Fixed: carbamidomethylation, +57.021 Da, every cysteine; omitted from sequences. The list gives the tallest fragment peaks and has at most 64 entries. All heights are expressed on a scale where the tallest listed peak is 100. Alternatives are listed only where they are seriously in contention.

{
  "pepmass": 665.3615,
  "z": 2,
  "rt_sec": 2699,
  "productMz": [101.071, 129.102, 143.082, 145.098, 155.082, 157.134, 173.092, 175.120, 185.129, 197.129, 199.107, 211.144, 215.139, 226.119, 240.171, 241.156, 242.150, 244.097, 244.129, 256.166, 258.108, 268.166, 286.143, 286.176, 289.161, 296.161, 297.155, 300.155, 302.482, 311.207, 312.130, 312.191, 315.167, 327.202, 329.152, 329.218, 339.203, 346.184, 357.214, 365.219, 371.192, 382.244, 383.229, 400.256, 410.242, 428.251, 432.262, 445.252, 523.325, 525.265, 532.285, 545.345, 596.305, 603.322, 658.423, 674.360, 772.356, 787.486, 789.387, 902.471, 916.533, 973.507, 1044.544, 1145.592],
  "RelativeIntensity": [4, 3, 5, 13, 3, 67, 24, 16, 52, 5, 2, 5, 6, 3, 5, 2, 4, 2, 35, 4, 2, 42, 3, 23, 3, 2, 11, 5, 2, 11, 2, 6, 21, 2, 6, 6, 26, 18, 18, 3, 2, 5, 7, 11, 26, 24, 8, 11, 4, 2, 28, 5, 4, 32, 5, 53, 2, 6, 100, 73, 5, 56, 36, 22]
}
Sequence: ALTAAIDAASVGNR
Confidence in the match: 99%
Modifications: none; Molecular formula: C55H96N18O20; Calculated mass: 1328.7048 Da; Precursor error: +2.7 ppm; Explained intensity: 88%; Measured neutral mass: 1328.708 Da; Residues the ladder does not order: A1-L2
Fragment annotation: 175.120 y1, 289.161 y2, 346.184 y3, 445.252 y4, 532.285 y5, 603.322 y6, 674.360 y7, 789.387 y8, 902.471 y9, 973.507 y10, 1044.544 y11, 1145.592 y12, 185.129 b2, 286.176 b3, 357.214 b4, 428.251 b5, 772.356 y8-NH3, 268.166 b3-H2O, 339.203 b4-H2O, 410.242 b5-H2O, 523.325 b6-H2O, 157.134 a2, 329.218 a4, 400.256 a5, 143.082 internal AA, 145.098 internal TA-CO, 155.082 internal TA-H2O, 173.092 internal TA, 197.129 internal LT-H2O, 215.139 internal LT, 226.119 internal TAA-H2O, 244.129 internal TAA, 256.166 internal AAI, 258.108 internal DAA, 300.155 internal AID, 315.167 internal ASVG, 371.192 internal AAID

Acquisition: Taxon: Microbacterium sp. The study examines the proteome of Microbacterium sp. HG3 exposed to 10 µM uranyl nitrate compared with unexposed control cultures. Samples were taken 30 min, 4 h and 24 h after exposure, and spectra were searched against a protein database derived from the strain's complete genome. Recorded for this sample: strain: HG3. The peptides come from proteins digested with trypsin. These spectra were measured on Q Exactive HF.